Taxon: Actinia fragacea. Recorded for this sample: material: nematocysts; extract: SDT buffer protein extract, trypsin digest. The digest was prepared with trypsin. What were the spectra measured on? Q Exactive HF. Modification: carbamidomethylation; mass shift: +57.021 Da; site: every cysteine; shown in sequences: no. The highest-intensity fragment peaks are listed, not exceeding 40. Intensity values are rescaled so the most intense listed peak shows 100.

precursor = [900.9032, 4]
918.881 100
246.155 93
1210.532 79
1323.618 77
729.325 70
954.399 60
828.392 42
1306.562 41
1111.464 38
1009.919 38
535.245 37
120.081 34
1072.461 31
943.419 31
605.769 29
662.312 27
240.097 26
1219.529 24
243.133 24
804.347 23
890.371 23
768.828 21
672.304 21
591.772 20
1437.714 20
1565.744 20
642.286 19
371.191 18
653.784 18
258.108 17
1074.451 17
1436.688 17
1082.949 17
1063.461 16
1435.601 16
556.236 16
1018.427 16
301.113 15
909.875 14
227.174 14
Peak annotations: imm F (120.08), internal LL (227.17), internal EQ-H2O (240.10), internal LE (243.13), y2 (246.16), internal EQ (258.11), internal AGGD (301.11), internal LEQ (371.19), y5 (535.25), b10 2+ (556.24), b11 2+ (605.77), b5 (642.29), y12 2+ (653.78), b12 2+ (662.31), y6 (672.30), y7 (729.33), y14 2+ (768.83), y15 2+ (804.35), y8 (828.39), y17 2+ (890.37), y18-H2O 2+ (909.88), y18 2+ (918.88), y9 (943.42), y19 2+ (954.40), y20-NH3 2+ (1009.92), y20 2+ (1018.43), y10 (1072.46), y21 2+ (1082.95), b10 (1111.46), b11 (1210.53), y11 (1219.53), y12 (1306.56), b12 (1323.62), y13 (1435.60), b13 (1436.69), b14 (1565.74)
Best candidate: FLDEHPGGEEVLLEQAGGDATESFEDVGHSSDAR
Match probability: 0.99
Modified residues: none | Calculated mass: 3599.5924 Da | Precursor mass error: -2.4 ppm | Bond coverage: 21 of 33 | Protein match: Cytochrome b5 (LOC116288336, A0A6P8H6I2) | Protein positions: 39-72 | Observed mass: 3599.584 Da | Order not fixed by the main ion series: F1-H5, P6-E10, G18-D19, S30-D32, A33-R34